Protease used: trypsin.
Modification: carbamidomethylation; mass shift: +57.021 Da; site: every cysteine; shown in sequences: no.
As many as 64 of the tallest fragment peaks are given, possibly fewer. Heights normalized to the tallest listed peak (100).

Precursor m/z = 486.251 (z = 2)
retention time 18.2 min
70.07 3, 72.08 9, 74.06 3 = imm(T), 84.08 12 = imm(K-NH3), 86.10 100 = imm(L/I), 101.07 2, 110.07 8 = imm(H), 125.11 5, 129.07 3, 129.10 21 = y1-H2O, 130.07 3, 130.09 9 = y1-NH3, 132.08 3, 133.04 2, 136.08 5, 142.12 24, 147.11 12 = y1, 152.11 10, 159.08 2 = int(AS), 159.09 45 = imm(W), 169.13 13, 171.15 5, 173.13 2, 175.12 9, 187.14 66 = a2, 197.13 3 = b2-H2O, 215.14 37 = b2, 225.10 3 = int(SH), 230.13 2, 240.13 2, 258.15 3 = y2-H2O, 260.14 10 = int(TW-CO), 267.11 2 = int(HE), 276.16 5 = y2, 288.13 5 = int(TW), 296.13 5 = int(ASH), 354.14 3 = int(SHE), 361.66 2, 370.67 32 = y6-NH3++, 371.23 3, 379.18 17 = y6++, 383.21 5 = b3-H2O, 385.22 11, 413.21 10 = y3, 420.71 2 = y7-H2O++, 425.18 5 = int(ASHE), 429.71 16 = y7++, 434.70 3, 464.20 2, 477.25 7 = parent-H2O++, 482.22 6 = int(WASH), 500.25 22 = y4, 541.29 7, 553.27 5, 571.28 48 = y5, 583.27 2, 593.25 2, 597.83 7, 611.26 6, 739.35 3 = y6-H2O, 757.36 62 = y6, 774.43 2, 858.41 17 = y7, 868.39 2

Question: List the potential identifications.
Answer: LTWASHEK (very strong)